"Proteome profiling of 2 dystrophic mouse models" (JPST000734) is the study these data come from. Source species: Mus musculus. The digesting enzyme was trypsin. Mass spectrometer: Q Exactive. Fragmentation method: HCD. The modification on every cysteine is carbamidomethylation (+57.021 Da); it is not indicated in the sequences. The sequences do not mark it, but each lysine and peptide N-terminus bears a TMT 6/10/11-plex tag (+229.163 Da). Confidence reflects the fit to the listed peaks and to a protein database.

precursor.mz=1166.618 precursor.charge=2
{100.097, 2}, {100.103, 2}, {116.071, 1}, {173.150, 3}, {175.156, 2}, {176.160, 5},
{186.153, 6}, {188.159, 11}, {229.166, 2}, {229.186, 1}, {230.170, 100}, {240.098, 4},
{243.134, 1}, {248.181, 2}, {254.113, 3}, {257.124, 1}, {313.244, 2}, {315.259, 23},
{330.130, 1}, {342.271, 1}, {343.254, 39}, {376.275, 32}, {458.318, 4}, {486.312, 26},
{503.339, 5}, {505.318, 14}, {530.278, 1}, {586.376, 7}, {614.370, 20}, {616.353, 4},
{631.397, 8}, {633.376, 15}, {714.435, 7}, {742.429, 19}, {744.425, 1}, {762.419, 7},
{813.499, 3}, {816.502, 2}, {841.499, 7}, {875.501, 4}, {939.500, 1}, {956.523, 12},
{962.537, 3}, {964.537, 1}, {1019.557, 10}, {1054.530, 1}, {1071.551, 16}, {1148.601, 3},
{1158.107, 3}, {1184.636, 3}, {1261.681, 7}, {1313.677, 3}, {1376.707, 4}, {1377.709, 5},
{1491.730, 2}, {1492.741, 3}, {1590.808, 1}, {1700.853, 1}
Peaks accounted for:
376.275: y1 +K
505.318: y2 +E
633.376: y3 +Q
762.419: y4 +E
875.501: y5 +L
962.537: y6 +S
1019.557: y7 +G
1148.601: y8 +E
1261.681: y9 +L
1376.707: y10 +D
1491.730: y11 +D
1590.808: y12 +V
343.254: b1 +L
486.312: b2 +E(+14.02)
614.370: b3 +Q
742.429: b4 +Q
841.499: b5 +V
956.523: b6 +D
1071.551: b7 +D
1184.636: b8 +L
1313.677: b9 +E
616.353: y3-NH3
1700.853: y13-H2O
939.500: b6-NH3
1054.530: b7-NH3
315.259: a1
458.318: a2
586.376: a3
714.435: a4
813.499: a5
1158.107: p-NH3++
243.134: internal-LE
257.124: internal-QQ
330.130: internal-VDD
230.170: tag ion
1377.709: y10 13C
1492.741: y11 13C
Rank 1: LE(+14.02)QQVDDLEGSLEQEK - 0.90
Elemental formula: C94[13C]8H168N22[15N]2O37; Calculated mass: 2331.2211 Da; Bond coverage: 15 of 15; Precursor neutral mass: 2331.221 Da; Order taken from the database: none